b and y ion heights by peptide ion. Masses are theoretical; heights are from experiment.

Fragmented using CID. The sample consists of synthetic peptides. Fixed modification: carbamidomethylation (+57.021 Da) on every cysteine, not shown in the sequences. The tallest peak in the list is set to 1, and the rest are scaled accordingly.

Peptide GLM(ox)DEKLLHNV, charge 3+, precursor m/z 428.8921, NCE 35
171.113 <0.09> (b2+)
232.129 <0.02> (y2+)
298.182 <0.02> (y5++)
318.148 <0.03> (b3+)
345.660 <0.01> (b6++)
362.229 <0.02> (y6++)
369.188 <0.04> (y3+)
402.202 <0.03> (b7++)
482.272 <0.05> (y4+)
484.264 <0.15> (y8++)
527.273 <0.02> (b9++)
557.782 <1.00> (y9++)
562.218 <0.01> (b5+)
584.295 <0.04> (b10++)
595.356 <0.04> (y5+)

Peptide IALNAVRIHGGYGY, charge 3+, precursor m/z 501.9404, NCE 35
182.081 <0.04> (y1+)
185.128 <0.04> (b2+)
239.103 <0.02> (y2+)
546.783 <0.01> (y10++)
551.828 <0.01> (b11++)
603.804 <0.09> (y11++)
633.359 <0.05> (b12++)
653.268 <0.02> (y6+)
660.346 <1.00> (y12++)
661.870 <0.38> (b13++)
695.865 <0.44> (y13++)

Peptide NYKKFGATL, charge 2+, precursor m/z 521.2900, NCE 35
233.150 <0.23> (y2+)
278.114 <0.14> (b2+)
361.208 <0.02> (y4+)
382.737 <0.13> (y7++)
405.219 <0.02> (b7++)
406.208 <0.02> (b3+)
455.743 <0.16> (b8++)
464.269 <0.95> (y8++)
508.277 <0.07> (y5+)
534.303 <0.02> (b4+)
636.372 <0.57> (y6+)
681.372 <0.07> (b5+)
738.393 <0.03> (b6+)
764.466 <1.00> (y7+)
809.430 <0.13> (b7+)
910.478 <0.03> (b8+)
927.530 <0.06> (y8+)

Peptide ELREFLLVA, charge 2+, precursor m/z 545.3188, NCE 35
189.123 <0.04> (y2+)
399.235 <0.03> (b3+)
451.261 <0.12> (b7++)
500.795 <1.00> (b8++)
788.430 <0.04> (b6+)
901.514 <0.25> (b7+)

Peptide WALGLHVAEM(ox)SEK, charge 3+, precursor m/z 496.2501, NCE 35
258.124 <0.10> (b2+)
339.690 <0.02> (b6++)
371.208 <0.02> (b3+)
389.224 <0.02> (b7++)
405.189 <0.03> (y7++)
473.719 <0.03> (y8++)
510.223 <0.01> (y4+)
530.261 <0.01> (y9++)
558.771 <0.22> (y10++)
606.298 <0.01> (b11++)
615.313 <1.00> (y11++)
639.265 <0.03> (y5+)
650.832 <0.55> (y12++)
678.372 <0.11> (b6+)
710.303 <0.11> (y6+)
809.371 <0.05> (y7+)

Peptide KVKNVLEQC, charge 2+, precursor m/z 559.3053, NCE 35
179.048 <0.38> (y1+)
228.171 <0.09> (b2+)
307.107 <0.26> (y2+)
341.734 <0.03> (b6++)
356.266 <0.14> (b3+)
406.255 <0.05> (b7++)
436.150 <0.12> (y3+)
470.309 <0.40> (b4+)
495.258 <0.02> (y8++)
549.234 <0.24> (y4+)
569.377 <0.24> (b5+)
648.302 <0.09> (y5+)
682.461 <0.73> (b6+)
762.345 <0.15> (y6+)
811.504 <1.00> (b7+)
890.440 <0.30> (y7+)
939.562 <0.96> (b8+)
989.508 <0.30> (y8+)

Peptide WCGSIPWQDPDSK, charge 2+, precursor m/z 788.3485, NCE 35
234.145 <0.02> (y2+)
347.117 <0.06> (b2+)
404.139 <0.02> (b3+)
446.225 <0.13> (y4+)
491.171 <0.02> (b4+)
543.267 <0.02> (y9++)
561.251 <0.06> (y5+)
604.255 <0.17> (b5+)
689.310 <0.04> (y6+)
695.309 <0.02> (y12++)
875.389 <0.02> (y7+)
972.442 <1.00> (y8+)
1015.445 <0.02> (b8+)
1085.526 <0.05> (y9+)
1130.472 <0.13> (b9+)
1172.558 <0.03> (y10+)
1229.580 <0.18> (y11+)
1342.552 <0.05> (b11+)
1429.584 <0.01> (b12+)

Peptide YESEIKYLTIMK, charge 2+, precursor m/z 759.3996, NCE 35
278.153 <0.13> (y2+)
293.113 <0.13> (b2+)
380.145 <0.05> (b3+)
384.720 <0.02> (y6++)
391.237 <0.05> (y3+)
448.767 <0.02> (y7++)
492.285 <0.16> (y4+)
505.309 <0.05> (y8++)
509.188 <0.10> (b4+)
513.761 <0.02> (b8++)
564.285 <0.02> (b9++)
569.831 <0.05> (y9++)
605.369 <0.14> (y5+)
613.347 <1.00> (y10++)
620.827 <0.03> (b10++)
622.272 <0.11> (b5+)
677.868 <0.17> (y11++)
686.347 <0.04> (b11++)
750.367 <0.76> (b6+)
768.432 <0.30> (y6+)
896.527 <0.49> (y7+)
913.430 <0.07> (b7+)
1009.611 <0.27> (y8+)
1026.514 <0.13> (b8+)
1127.562 <0.12> (b9+)
1138.654 <0.08> (y9+)
1225.686 <0.26> (y10+)
1240.646 <0.18> (b10+)
1354.729 <0.05> (y11+)
1371.687 <0.11> (b11+)